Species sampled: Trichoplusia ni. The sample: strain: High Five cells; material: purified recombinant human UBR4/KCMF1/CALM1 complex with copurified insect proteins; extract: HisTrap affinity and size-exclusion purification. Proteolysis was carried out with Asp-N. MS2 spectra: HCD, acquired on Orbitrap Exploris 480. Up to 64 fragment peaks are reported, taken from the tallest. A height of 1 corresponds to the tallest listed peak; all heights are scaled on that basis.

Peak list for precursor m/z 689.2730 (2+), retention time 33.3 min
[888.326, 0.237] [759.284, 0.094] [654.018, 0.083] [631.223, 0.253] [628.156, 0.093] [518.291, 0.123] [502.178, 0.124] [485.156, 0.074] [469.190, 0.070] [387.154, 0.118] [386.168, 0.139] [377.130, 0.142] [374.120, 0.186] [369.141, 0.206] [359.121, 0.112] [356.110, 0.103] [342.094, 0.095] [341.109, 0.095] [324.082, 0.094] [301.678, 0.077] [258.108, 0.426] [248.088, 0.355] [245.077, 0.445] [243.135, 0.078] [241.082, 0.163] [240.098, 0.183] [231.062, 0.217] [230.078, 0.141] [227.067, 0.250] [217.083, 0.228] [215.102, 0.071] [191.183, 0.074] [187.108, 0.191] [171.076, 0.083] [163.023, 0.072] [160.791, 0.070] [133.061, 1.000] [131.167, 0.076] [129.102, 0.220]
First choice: DEEQEQEIEDN (0.90)
Modifications: none
Chemical formula: C53H80N14O29
Monoisotopic mass: 1376.5216 Da
Error: +7.2 ppm
Share of listed intensity explained: 74%
Backbone bonds with an ion: 9 of 10
Protein: Tubulin beta chain (LOC113494444, A0A7E5VJV7)
Protein's organism: Trichoplusia ni
Precursor neutral mass: 1376.531 Da
Order not shown by the fragments: D1-E2
Fragment matches:
133.061	y1
217.083	a2
227.067	b2-H2O
230.078	y2-H2O
231.062	y2-NH3
240.098	int(EQ-H2O)
243.135	int(EI)
245.077	b2
248.088	y2
258.108	int(EQ)
356.110	b3-H2O
359.121	y3-H2O
369.141	int(EEQ-H2O)
374.120	b3
377.130	y3
386.168	int(QEQ)
387.154	int(EEQ)
485.156	b4-NH3
502.178	b4
631.223	b5
759.284	b6
888.326	b7